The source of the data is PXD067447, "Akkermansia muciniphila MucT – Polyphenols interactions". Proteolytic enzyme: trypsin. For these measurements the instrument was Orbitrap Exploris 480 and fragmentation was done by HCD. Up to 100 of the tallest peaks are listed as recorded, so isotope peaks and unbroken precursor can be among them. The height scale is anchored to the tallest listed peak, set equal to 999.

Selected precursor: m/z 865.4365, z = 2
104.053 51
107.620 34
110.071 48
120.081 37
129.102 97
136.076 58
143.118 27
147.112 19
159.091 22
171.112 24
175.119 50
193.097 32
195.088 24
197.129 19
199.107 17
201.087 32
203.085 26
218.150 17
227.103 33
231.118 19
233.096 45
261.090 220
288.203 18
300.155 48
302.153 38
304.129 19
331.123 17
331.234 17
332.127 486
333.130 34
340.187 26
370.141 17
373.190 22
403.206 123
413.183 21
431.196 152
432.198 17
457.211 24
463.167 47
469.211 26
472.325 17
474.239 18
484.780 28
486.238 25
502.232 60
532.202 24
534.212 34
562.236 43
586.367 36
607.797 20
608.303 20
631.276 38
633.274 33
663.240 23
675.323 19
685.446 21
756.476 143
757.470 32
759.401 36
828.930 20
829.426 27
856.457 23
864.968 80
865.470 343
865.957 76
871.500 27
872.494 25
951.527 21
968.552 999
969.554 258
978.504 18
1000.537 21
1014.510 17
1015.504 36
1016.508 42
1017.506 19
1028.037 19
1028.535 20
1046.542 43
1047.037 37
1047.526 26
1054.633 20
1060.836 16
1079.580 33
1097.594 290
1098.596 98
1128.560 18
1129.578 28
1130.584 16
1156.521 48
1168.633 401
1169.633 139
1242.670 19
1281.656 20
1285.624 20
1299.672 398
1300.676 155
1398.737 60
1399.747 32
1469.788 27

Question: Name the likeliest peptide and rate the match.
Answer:
1. MEAVMAEPDAVNALIR (99%)

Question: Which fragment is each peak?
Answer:
ion	m/z
immonium M	104.053
AV-28 internal	143.118
AV internal	171.112
y1	175.119
EP-28 internal	199.107
EA internal	201.087
MA internal	203.085
EP internal	227.103
VM internal	231.118
a2	233.096
b2	261.090
y2	288.203
EAV internal	300.155
AVM internal	302.153
a3	304.129
b3	332.127
b3 isotope	333.130
AVMA internal	373.190
b4-18	413.183
b4	431.196
b4 isotope	432.198
y4	472.325
y9^2+	484.780
b5	562.236
y5	586.367
b6	633.274
y7	756.476
y8	871.500
y9-17	951.527
y9	968.552
y9 isotope	969.554
y10-18	1079.580
y10	1097.594
y10 isotope	1098.596
y11	1168.633
y11 isotope	1169.633
y12-18	1281.656
y12	1299.672
y12 isotope	1300.676
y13	1398.737
y13 isotope	1399.747
y14	1469.788